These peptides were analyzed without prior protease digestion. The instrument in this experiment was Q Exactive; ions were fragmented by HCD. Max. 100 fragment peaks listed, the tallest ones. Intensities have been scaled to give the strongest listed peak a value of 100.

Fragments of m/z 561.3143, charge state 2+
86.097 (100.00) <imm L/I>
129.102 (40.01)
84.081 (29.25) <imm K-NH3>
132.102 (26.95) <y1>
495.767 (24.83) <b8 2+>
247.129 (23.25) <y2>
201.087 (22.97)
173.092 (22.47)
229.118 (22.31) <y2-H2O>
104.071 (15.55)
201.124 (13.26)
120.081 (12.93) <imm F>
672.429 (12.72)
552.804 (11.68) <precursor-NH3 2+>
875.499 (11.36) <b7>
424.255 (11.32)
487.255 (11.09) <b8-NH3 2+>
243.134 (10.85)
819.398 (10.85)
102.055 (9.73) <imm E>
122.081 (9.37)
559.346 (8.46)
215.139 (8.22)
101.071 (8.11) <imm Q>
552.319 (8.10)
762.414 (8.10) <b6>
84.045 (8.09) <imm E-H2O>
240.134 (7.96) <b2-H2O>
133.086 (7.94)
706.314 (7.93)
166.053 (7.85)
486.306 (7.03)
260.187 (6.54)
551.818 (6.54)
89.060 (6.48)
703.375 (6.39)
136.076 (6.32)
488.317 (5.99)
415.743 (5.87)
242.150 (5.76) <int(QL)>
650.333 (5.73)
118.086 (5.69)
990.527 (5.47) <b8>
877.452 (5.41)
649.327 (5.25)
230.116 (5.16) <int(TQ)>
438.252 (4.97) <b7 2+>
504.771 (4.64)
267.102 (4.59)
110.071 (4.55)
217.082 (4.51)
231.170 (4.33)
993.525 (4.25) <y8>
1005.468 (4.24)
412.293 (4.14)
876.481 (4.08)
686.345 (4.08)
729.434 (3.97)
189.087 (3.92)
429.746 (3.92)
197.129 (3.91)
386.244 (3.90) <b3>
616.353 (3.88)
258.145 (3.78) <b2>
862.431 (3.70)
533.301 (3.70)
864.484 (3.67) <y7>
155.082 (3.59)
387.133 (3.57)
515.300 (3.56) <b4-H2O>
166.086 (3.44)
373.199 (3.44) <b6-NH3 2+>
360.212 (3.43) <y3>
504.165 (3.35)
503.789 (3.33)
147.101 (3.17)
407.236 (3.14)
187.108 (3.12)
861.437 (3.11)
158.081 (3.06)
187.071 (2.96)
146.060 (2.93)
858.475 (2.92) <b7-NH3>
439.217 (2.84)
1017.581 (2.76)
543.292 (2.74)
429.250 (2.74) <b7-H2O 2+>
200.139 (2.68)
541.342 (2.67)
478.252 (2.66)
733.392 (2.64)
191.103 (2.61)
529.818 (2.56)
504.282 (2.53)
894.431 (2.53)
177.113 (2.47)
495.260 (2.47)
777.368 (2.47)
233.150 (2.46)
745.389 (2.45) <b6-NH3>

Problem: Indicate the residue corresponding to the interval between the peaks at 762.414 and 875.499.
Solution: The match is leucine or isoleucine (L/I): gap 113.085, residue mass 113.084.

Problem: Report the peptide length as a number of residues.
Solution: The peptide has 9 residues.

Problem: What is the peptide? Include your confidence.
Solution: KEKFTQLDL, probability 0.99

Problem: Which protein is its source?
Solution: Structural maintenance of chromosomes protein 4 (SMC4, Q9NTJ3), residues 387 to 395.

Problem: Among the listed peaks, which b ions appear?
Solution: b2, b3, b6, b7 and b8.